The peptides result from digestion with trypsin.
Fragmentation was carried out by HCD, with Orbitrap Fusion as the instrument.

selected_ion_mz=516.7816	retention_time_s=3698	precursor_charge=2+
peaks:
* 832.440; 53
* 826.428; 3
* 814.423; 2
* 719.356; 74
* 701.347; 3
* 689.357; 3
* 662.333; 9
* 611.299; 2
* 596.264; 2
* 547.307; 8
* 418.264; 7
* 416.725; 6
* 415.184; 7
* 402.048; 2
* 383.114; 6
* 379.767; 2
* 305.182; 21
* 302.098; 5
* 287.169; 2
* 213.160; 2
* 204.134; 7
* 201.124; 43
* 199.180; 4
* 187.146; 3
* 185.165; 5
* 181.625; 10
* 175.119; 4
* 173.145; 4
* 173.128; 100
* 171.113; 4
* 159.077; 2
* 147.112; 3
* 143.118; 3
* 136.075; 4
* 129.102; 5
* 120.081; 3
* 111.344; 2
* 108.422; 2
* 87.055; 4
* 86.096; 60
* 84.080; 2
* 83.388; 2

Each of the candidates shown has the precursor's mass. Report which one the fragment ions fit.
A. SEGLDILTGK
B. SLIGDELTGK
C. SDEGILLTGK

B fits best.

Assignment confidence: secure
Fragment ions:
84.080,K-NH3 immonium
86.096,L/I immonium
129.102,y1-H2O
143.118,internal IG-CO
147.112,y1
159.077,internal TG
171.113,internal IG
173.128,a2
201.124,b2
204.134,y2
287.169,y3-H2O
302.098,internal GDE
305.182,y3
415.184,internal IGDE
416.725,y8²⁺
418.264,y4
547.307,y5
662.333,y6
701.347,y7-H2O
719.356,y7
814.423,y8-H2O
832.440,y8